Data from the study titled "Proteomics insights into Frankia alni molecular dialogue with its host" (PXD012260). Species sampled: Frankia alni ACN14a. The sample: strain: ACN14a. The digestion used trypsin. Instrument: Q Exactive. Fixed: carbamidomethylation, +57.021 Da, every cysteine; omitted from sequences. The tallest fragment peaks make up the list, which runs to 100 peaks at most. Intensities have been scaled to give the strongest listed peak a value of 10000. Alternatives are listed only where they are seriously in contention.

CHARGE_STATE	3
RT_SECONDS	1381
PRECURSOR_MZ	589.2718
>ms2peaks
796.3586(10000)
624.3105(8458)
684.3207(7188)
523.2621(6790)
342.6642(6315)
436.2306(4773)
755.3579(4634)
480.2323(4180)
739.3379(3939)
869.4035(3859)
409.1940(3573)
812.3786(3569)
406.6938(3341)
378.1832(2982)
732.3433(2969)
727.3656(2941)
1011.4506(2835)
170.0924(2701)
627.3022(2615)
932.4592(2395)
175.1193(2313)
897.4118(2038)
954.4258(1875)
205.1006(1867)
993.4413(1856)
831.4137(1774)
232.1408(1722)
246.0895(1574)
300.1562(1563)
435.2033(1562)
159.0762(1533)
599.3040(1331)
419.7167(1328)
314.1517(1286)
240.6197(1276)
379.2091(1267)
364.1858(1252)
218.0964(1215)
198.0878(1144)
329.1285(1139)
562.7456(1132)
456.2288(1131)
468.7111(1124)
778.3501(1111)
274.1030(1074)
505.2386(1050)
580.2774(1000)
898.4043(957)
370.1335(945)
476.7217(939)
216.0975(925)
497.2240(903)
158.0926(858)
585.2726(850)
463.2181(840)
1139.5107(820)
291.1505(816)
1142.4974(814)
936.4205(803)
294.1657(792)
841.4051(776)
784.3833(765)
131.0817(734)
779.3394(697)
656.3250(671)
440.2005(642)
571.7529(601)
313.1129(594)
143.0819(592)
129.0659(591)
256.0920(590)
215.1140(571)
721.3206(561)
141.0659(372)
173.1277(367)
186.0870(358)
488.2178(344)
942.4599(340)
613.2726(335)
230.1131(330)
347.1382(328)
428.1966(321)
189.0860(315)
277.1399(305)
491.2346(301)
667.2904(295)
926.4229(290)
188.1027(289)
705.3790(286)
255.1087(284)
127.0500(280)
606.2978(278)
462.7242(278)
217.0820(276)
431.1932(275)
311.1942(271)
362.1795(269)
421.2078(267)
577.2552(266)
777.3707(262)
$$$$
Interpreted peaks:
129.07,int. GA
131.08,int. GT-CO
141.07,int. GT-H2O
158.09,y1-NH3+
159.08,int. GT
175.12,y1+
186.09,int. GAG
189.09,int. TS
198.09,int. GGT-H2O
205.10,b3++
215.11,y2-NH3+
216.10,int. GGT
217.08,int. DT
232.14,y2+
240.62,b4++
256.09,int. TGD-H2O
274.10,int. TGD
277.14,b2-NH3+
294.17,b2+
314.15,b5++
342.66,b6++
362.18,y3-NH3+
378.18,b7++
379.21,y3+
406.69,b8++
409.19,b3+
435.20,b9++
436.23,y4+
440.20,y9-H2O++
468.71,y10-H2O++
476.72,b10-H2O++
480.23,b4+
497.22,y11-H2O++
505.24,b11-H2O++
523.26,y5+
562.75,b12-H2O++
571.75,b12++
599.30,a5+
606.30,y6-H2O+
613.27,b13-H2O++
624.31,y6+
627.30,b5+
656.33,a6+
667.29,b6-NH3+
684.32,b6+
721.32,y7-H2O+
727.37,a7+
739.34,y7+
755.36,b7+
778.35,y8-H2O+
779.34,y8-NH3+
784.38,a8+
796.36,y8+
812.38,b8+
841.41,a9+
869.40,b9+
897.41,y9+
936.42,y10-H2O+
954.43,y10+
993.44,y11-H2O+
1011.45,y11+
1139.51,y13+
1142.50,b12+
Peptide matches:
* RHDAFGAGGTGDTSGFGR (99%)
PTMs: none
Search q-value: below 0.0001
Species: Frankia alni
Order not fixed by the main ion series: R1-H2
Further peaks fit a co-eluting peptide: NMTVFEHSGR (2+), giving b2+ 246.09, b3+ 347.14, y4+ 456.23, y5+ 585.27, y6+ 732.34, y7+ 831.41, y8+ 932.46